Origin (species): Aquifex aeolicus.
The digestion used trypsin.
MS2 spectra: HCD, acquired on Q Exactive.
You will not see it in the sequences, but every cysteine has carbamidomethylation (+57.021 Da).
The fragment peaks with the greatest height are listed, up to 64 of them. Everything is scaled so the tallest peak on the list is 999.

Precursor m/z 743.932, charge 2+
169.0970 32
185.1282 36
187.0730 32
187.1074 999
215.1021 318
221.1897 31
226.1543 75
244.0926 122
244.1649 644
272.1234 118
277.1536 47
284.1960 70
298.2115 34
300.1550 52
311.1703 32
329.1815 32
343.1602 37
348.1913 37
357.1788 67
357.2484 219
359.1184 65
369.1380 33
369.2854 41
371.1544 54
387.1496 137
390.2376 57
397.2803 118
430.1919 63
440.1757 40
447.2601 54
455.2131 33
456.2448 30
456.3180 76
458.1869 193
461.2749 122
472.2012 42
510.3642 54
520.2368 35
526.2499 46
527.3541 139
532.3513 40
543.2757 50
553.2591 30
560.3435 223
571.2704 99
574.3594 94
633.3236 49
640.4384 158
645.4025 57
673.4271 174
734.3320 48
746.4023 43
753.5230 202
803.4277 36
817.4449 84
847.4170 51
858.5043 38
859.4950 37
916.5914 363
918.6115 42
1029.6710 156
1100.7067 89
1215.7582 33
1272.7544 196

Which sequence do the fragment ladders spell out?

The precursor's neutral mass is 1485.849 Da, given m/z 743.932 and charge 2+.

Reading from the C-terminal end, the y series starts at water plus a proton (19.018):
y2 244.1649: +225.1471 = a gap that may be K + P (this step gives no order)
y3 357.2484: +113.0835 = L/I
y4 456.3180: +99.0696 = V
y5 527.3541: +71.0361 = A
y6 640.4384: +113.0843 = L/I
y7 753.5230: +113.0846 = L/I
y8 916.5914: +163.0684 = Y
y9 1029.6710: +113.0796 = L/I
y10 1100.7067: +71.0357 = A
y12 1272.7544: +172.0477 = a gap that may be D + G (this step gives no order)
From: last y ion; to: whole peptide (MH+); difference: 214.10 = a gap that may be D + V (this step gives no order)

b series, N-terminal residue first, counted from a proton (1.007):
b2 215.1021: +214.0948 = a gap that may be D + V (this step gives no order)
b3 272.1234: +57.0213 = G
b4 387.1496: +115.0262 = D
b5 458.1869: +71.0373 = A
b6 571.2704: +113.0835 = L/I
b7 734.3320: +163.0616 = Y
b8 847.4170: +113.0850 = L/I

These singly charged ions give only part of the sequence: (214.0948 Da)GDALYLLAVL(225.1471 Da). L is written for L/I.

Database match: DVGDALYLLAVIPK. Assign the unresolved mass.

The gap of 214.0948 is DV, calculated 214.095.
The gap of 225.1471 is PK, calculated 225.148.
The whole peptide comes to 1485.844 Da, against 1485.849 measured.

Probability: 99%
Ion assignments:
mz,ion
187.1074,a2
244.1649,y2
916.5914,y8
215.1021,b2
357.2484,y3
753.5230,y7
1272.7544,y12
458.1869,b5
640.4384,y6
1029.6710,y9
527.3541,y5
387.1496,b4
244.0926,internal GDA
461.2749,internal ALYL
272.1234,b3
397.2803,internal LLAV
571.2704,b6
1100.7067,y10
456.3180,y4
226.1543,y2-H2O
284.1960,internal LAV
357.1788,internal GDAL
430.1919,a5
390.2376,internal LYL
300.1550,internal DAL
847.4170,b8
543.2757,a6
734.3320,b7
277.1536,internal LY
440.1757,b5-H2O
343.1602,internal VGDA
348.1913,internal ALY
185.1282,internal AL
298.2115,internal LLA
369.1380,b4-H2O
187.0730,internal DA
553.2591,b6-H2O